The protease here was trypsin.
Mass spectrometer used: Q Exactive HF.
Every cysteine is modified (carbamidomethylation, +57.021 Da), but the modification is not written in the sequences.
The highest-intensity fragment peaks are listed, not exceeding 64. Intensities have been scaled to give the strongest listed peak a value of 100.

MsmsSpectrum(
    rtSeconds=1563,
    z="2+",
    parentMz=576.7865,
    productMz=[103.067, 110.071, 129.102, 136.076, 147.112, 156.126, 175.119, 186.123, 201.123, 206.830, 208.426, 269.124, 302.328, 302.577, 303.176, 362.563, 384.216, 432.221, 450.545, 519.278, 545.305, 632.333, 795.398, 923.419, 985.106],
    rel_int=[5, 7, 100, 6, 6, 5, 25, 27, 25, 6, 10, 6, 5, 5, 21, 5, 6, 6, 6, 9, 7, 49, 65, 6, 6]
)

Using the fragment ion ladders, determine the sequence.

Charge 2+ and m/z 576.7865 put the neutral mass of the precursor at 1151.558 Da.

The y ions, taken from the C-terminus, build up from water plus a proton (19.018):
y1 175.119: +156.101 = R
y2 303.176: +128.057 = Q
y3 432.221: +129.045 = E
y4 545.305: +113.084 = L/I
y5 632.333: +87.028 = S
y6 795.398: +163.065 = Y
From the last y ion to the intact peptide (MH+): 357.17 = a gap (residues unknown)

These singly charged ions give only part of the sequence: [357.17]YSLEQR. L is written for L/I.

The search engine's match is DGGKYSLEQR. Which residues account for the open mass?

357.17 Da is DGGK, whose residues add up to 357.165.
Calculated mass 1151.557 Da; observed 1151.558 Da.

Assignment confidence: 99%
Assigned peaks:
- immonium Y, 136.076
- y1, 175.119
- internal GK, 186.123
- internal SL, 201.123
- y2, 303.176
- y3, 432.221
- y9 2+, 519.278
- y4, 545.305
- y5, 632.333
- y6, 795.398